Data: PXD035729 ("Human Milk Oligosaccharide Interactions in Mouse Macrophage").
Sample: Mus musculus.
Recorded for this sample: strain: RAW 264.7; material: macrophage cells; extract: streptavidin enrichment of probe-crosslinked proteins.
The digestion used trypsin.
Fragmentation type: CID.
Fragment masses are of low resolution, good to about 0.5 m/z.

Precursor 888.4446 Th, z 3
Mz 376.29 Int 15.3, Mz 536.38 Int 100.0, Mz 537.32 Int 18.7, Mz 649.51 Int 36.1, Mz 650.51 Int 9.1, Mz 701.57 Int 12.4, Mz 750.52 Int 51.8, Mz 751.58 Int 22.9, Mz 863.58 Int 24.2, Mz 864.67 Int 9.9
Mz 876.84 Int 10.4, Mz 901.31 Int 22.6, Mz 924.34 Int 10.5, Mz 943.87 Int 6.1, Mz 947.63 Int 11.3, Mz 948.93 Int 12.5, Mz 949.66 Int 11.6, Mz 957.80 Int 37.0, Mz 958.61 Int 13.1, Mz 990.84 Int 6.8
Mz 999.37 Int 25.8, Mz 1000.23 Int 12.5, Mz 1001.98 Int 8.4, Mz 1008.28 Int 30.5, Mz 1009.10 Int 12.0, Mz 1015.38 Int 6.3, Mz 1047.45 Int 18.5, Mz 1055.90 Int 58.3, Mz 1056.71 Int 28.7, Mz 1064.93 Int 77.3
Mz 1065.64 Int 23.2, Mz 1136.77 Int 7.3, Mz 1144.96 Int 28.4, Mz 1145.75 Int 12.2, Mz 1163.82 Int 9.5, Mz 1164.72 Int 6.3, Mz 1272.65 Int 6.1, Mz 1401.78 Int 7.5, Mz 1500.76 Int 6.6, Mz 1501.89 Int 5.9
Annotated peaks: 376.29 -> y(1); 536.38 -> y(2); 649.51 -> y(3); 750.52 -> y(4); 863.58 -> y(5); 1163.82 -> y(8); 1272.65 -> b(10); 1401.78 -> b(11); 701.57 -> b(11)^2; 1500.76 -> b(12); 901.31 -> b(15)^2; 957.80 -> b(16)^2; 1008.28 -> b(17)^2; 1064.93 -> b(18)^2; 1144.96 -> b(19)^2; 948.93 -> b(16)-H2O^2 or b(16)-NH3^2; 537.32 -> y(2) M+1; 650.51 -> y(3) M+1; 751.58 -> y(4) M+1; 864.67 -> y(5) M+1; 1164.72 -> y(8) M+1; 1501.89 -> b(12) M+1
Candidate: AYWQVHMDQLEVGNELTLC(cam)K(tmt) (fairly confident)
Molecular formula: C115[13C]4H184N29[15N]O35S2
Calculated mass: 2662.3086 Da
Share of listed intensity explained: 66%
Cleavages seen: 8 of 19
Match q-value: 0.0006
Order not fixed by the main ion series: A1-L10, G13-E15